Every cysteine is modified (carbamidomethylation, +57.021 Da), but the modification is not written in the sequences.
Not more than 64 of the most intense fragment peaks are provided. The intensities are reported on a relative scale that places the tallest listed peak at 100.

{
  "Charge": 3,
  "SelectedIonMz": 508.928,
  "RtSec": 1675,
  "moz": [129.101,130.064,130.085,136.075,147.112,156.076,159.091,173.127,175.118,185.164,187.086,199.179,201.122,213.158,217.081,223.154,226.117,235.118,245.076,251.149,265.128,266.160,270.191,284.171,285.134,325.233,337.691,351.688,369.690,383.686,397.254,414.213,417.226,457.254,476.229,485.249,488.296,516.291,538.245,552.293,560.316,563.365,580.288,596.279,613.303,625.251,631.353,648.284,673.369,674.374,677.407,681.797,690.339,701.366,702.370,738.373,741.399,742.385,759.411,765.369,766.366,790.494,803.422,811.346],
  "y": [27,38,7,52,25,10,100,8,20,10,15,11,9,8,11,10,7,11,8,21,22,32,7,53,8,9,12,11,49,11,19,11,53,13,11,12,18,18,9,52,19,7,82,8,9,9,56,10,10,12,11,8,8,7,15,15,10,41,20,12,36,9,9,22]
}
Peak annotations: 147.112 [y1 +K]; 284.171 [y2 +H]; 397.254 [y3 +L]; 560.316 [y4 +Y]; 631.353 [y5 +A]; 759.411 [y6 +Q]; 270.191 [b2 +RL]; 417.226 [b3 +M[Oxidation]]; 580.288 [b4 +Y]; 766.366 [b5 +W]; 383.686 [b5^2+]; 129.101 [y1-H2O]; 130.085 [y1-NH3]; 266.160 [y2-H2O]; 742.385 [y6-NH3]; 516.291 [b4-CH4SO]; 702.370 [b5-CH4SO]; 552.293 [a4]; 738.373 [a5]; 223.154 [internal LH-CO]; 251.149 [internal LH]; 414.213 [internal YLH]; 485.249 [internal AYLH]; 136.075 [imm Y]; 159.091 [imm W]
Sequence: RLM[Oxidation]YWQAYLHK (99%)
PTMs: oxidation on M3 | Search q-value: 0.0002 | Protein match: Metal dependent phosphohydrolase (Fjoh_2905, A5FFU3) | Organism: Flavobacterium johnsoniae

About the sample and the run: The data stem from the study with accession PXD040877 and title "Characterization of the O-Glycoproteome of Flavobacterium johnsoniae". Material from Flavobacterium johnsoniae UW101 was analysed. The protease here was trypsin. Measurements were performed with Orbitrap Fusion Lumos as the instrument.